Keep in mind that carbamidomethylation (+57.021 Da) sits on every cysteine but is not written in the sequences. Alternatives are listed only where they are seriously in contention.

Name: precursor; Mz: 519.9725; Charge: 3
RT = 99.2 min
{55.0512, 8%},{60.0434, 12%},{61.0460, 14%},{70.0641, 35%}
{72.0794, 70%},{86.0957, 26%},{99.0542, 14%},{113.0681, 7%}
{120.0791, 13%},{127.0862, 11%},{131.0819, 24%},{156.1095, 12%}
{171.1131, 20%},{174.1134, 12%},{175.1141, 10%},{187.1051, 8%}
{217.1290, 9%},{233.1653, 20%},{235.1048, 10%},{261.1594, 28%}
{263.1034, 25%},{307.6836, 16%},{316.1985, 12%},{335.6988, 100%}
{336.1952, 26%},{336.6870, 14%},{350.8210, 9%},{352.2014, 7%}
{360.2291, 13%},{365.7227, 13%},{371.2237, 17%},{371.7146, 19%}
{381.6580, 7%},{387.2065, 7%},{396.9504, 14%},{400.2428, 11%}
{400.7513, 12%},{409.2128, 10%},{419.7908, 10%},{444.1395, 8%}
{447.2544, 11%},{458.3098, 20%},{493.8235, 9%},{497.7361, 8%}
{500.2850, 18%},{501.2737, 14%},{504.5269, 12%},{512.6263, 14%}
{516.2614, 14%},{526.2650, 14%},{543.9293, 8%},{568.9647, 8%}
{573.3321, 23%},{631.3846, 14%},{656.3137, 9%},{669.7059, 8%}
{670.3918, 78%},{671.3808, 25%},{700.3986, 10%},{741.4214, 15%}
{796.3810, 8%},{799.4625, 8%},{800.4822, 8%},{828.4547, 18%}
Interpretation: LFVLSAVSAPDGLLR, 0.99
PTMs: none; Calculated mass: 1556.8926 Da; Intensity explained: 49%; Backbone bonds with an ion: 8 of 14; Source protein: Uracil phosphoribosyltransferase (upp, I3R8S6); Location: 172-186; Order not shown by the fragments: L1-F2, L4-A6, G12-R15
Peak labels: imm S 60.0434; imm P 70.0641; imm V 72.0794; imm L/I 86.0957; imm F 120.0791; AV internal 171.1131; a2 233.1653; b2 261.1594; y6++ 335.6988; b3 360.2291; y7++ 371.2237; y4 458.3098; y5 573.3321; b6 631.3846; y6 670.3918; y7 741.4214; b8-H2O 799.4625; y8 828.4547

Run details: Organism: Haloferax mediterranei ATCC 33500. Sample conditions: strain: R-4 (ATCC 33500); material: membrane fraction (detergent micelles); genotype: wild type; treatment: anaerobic with 50 mM nitrate (denitrifying); time: 6 days anaerobic incubation; medium: 20% salt water with 0.5% yeast extract; extract: Triton X-100 solubilised membrane proteins; method: reversed-phase peptide LC, positive ESI QTOF, Auto MS/MS. Protein cleavage by trypsin. Fragmentation was carried out by CID.